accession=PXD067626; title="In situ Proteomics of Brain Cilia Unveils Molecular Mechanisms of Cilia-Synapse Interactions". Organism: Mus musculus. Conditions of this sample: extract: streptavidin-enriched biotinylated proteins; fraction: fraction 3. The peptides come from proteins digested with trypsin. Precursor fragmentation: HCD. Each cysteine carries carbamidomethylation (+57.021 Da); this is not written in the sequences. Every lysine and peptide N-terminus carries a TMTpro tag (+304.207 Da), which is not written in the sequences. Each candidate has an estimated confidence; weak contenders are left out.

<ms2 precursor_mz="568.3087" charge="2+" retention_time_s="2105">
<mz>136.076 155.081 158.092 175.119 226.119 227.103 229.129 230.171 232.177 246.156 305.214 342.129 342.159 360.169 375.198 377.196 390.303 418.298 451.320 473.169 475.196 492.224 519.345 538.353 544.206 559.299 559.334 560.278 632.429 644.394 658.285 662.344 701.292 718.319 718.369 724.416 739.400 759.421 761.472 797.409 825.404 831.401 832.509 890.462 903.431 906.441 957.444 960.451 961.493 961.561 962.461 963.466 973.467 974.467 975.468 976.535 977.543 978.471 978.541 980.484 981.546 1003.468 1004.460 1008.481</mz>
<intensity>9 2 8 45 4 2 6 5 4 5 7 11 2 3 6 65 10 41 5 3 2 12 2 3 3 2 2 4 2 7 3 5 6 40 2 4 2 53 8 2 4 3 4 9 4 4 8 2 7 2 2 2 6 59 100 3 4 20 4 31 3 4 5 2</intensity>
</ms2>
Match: LPEDMAR
Posterior probability: 0.95
Formula: C42[13C]7H83N11[15N]2O15S; Matched intensity: 50%; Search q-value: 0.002; Order not fixed by the main ion series: P2-E3
Fragment annotation: 158.092 [y1-NH3], 175.119 [y1], 227.103 [int. PE], 229.129 [y2-NH3], 246.156 [y2], 305.214 [intact tag], 342.129 [int. PED], 360.169 [y3-NH3], 377.196 [y3], 390.303 [a1], 418.298 [b1], 473.169 [int. PEDM], 475.196 [y4-NH3], 492.224 [y4], 544.206 [int. PEDMA], 559.299 [prec-H2O++], 644.394 [b3], 701.292 [y6-NH3], 718.319 [y6], 759.421 [b4], 890.462 [b5], 961.493 [b6]